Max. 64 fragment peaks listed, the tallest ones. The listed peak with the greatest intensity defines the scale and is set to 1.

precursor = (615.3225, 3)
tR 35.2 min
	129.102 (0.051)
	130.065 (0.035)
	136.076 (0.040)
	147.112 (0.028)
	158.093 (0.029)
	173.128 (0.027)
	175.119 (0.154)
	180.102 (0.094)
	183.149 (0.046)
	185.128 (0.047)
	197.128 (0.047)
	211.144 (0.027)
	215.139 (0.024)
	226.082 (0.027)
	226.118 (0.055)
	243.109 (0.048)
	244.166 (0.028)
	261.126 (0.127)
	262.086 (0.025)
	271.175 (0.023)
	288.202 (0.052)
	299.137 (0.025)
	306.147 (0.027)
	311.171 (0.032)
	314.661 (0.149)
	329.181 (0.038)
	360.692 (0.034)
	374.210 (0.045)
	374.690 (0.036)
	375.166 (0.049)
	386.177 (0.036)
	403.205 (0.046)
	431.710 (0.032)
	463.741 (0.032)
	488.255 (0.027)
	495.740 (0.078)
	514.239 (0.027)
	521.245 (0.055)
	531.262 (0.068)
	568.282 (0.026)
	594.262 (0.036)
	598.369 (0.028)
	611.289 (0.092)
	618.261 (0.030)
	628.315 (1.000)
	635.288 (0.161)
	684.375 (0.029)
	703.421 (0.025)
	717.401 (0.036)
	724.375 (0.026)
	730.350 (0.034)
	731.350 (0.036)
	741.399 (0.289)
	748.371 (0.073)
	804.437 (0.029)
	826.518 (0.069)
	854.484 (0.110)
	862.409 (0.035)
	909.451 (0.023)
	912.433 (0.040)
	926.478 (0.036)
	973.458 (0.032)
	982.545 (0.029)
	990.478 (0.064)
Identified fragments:
- 175.119: y1
- 403.205: y3
- 531.262: y4
- 628.315: y5
- 314.661: y5++
- 741.399: y6
- 854.484: y7
- 982.545: y8
- 261.126: b2
- 374.210: b3
- 521.245: b4
- 635.288: b5
- 748.371: b6
- 862.409: b7
- 990.478: b8
- 158.093: y1-NH3
- 386.177: y3-NH3
- 514.239: y4-NH3
- 611.289: y5-NH3
- 306.147: y5-NH3++
- 724.375: y6-NH3
- 197.128: b2-CH4SO
- 618.261: b5-NH3
- 684.375: b6-CH4SO
- 731.350: b6-NH3
- 926.478: b8-CH4SO
- 183.149: int(IP-CO)
- 211.144: int(IP)
- 226.118: int(PQ)
- 243.109: int(NQ)
- 262.086: int(M[Oxidation]N)
- 375.166: int(IM[Oxidation]N)
- 488.255: int(IM[Oxidation]NL)
Leading candidate: IM[Oxidation]IM[Oxidation]NLNQIIPQNNR
Conf.: high, 99%
Theoretical neutral mass: 1842.9444 Da
Explained intensity: 73%
Bonds covered: 12 of 14
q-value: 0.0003
From protein: Cell division control protein 24 (CDC24, P11433)
Position in protein: 617-631
Residues whose order the peaks leave open: I1-M2

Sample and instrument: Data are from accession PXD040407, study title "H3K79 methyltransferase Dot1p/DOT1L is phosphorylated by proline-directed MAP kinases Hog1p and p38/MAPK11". Sampled organism(s): Saccharomyces cerevisiae. Experimental condition: material: purified Dot1p protein (gel band). The digestion used trypsin. The instrument was Q Exactive HF.